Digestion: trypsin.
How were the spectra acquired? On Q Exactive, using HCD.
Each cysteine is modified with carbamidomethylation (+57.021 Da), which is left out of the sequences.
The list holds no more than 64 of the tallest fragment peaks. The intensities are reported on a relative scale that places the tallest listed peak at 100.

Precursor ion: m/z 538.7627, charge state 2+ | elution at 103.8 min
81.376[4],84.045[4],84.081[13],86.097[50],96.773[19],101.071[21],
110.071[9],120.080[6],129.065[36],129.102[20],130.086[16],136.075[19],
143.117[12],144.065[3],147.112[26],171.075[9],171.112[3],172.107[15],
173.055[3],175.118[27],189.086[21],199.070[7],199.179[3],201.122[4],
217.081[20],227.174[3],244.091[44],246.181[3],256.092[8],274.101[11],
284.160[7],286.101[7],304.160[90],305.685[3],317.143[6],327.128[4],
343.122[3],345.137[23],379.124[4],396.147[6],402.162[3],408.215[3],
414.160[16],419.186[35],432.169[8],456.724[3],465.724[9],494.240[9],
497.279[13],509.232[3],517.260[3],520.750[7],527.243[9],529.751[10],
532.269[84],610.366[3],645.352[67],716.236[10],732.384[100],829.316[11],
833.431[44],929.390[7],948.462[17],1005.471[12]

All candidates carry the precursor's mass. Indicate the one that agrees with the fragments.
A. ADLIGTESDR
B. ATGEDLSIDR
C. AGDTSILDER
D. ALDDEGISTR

C (AGDTSILDER). Matched b and y ions per candidate: 2 for A, 2 for B, 13 for C and 2 for D.

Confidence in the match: very strong, 99%
Identified fragments:
- immonium E-H2O, 84.045
- immonium L/I, 86.097
- a2, 101.071
- b2, 129.065
- int TS-H2O, 171.075
- int GD, 173.055
- y1, 175.118
- int TS, 189.086
- int DT-H2O, 199.070
- int IL-CO, 199.179
- int SI, 201.122
- int DT, 217.081
- int IL, 227.174
- b3, 244.091
- int GDT-H2O, 256.092
- int GDT, 274.101
- y2, 304.160
- a4, 317.143
- b4-H2O, 327.128
- b4, 345.137
- y3-NH3, 402.162
- y7-H2O²⁺, 408.215
- b5-H2O, 414.160
- y3, 419.186
- b5, 432.169
- y8-H2O²⁺, 465.724
- y9-H2O²⁺, 494.240
- b6-H2O, 527.243
- p-H2O²⁺, 529.751
- y4, 532.269
- y5, 645.352
- y6, 732.384
- y7, 833.431
- y8, 948.462
- y9, 1005.471